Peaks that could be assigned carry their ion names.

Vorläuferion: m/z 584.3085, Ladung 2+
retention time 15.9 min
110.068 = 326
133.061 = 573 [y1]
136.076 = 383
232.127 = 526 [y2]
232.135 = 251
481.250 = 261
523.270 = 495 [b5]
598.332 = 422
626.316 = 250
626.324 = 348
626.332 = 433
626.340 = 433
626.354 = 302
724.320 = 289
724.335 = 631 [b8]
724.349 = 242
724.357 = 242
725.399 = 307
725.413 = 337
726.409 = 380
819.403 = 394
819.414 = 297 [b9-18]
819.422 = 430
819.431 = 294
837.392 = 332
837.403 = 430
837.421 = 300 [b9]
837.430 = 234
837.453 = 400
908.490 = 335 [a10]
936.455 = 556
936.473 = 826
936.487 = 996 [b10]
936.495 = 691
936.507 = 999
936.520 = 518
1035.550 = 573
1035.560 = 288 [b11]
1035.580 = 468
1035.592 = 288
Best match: SANLHGGSLVVN
Confidence: 90%
Modified residues: none
Monoisotopic mass: 1166.6044 Da
Share of listed intensity explained: 26%
Bonds covered: 5 of 11
Protein's organism: Homo sapiens
Order not shown by the fragments: S1-H5, G6-S8

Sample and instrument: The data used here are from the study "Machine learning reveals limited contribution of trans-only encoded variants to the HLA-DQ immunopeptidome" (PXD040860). The sample material stems from Homo sapiens. Conditions of this sample: run type: fraction series; strain: IHW09043; material: HLA-homozygous B lymphoblastoid cells; medium: RPMI with 15% fetal bovine serum and sodium pyruvate; extract: HLA-DQ-bound peptides (SPVL3 antibody affinity eluate); fraction: RP-HPLC fraction 18. The peptides were not produced by a protease digestion step. Mass spectrometer: TripleTOF 5600.